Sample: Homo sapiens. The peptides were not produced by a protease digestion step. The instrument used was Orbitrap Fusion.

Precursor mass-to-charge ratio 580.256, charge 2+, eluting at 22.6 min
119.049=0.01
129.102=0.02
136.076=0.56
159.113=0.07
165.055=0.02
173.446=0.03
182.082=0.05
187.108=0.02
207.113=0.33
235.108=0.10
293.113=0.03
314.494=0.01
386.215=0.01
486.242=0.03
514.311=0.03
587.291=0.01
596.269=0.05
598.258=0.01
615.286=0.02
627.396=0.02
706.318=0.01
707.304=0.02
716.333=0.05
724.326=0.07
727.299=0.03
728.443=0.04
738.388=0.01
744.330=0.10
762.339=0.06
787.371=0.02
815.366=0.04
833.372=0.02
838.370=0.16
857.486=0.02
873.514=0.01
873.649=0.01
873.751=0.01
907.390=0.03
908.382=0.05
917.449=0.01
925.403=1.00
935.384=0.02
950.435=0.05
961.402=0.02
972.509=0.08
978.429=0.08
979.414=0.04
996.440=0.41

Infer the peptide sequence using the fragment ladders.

The uncharged mass of the precursor at m/z 580.256 (2+) is 1158.497 Da.

y ladder (C-terminus first), start = water + proton (19.018):
y1 182.082: +163.064 = Y
y(n) 596.269: +414.187 = a gap that this step does not resolve
y(n) 724.326: +128.057 = Q
y(n) 838.370: +114.044 = N
y(n) 925.403: +87.033 = S
y(n) 996.440: +71.037 = A
Remainder from the last y ion to MH+: 163.06 = Y

Series: b; read from: N-terminus; start: a proton (1.007):
b2 235.108: +234.101 = a gap that fits A + Y, or F + S, or H + P (order open)
b(n) 978.429: +743.321 = a gap that this step does not resolve
From the last b ion to the whole peptide (MH+ - H2O): 163.07 = Y

Result: YASNQ<414.187>Y, incomplete where a mass is shown.

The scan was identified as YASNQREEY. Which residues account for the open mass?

414.187: REE, 414.186 by calculation
Peptide mass: 1158.494 Da (calculated).

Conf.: firm
Peak labels:
| m/z | ion |
|---|---|
| 925.40 | y7 |
| 136.08 | imm Y |
| 996.44 | y8 |
| 207.11 | a2 |
| 838.37 | y6 |
| 235.11 | b2 |
| 978.43 | b8 |
| 724.33 | y5 |
| 596.27 | y4 |
| 950.44 | a8 |
| 182.08 | y1 |
| 908.38 | y7-NH3 |
| 979.41 | y8-NH3 |
| 907.39 | y7-H2O |
| 293.11 | y2-H2O |
| 486.24 | internal SNQR |
| 707.30 | y5-NH3 |
| 961.40 | b8-NH3 |
| 706.32 | y5-H2O |
Likely also present: SVDETIKNPR, charge 2, m/z 579.81; its peaks: b2 187.11, y3 386.22, y4 514.31, y5 627.40, y6 728.44, y7 857.49, y8 972.51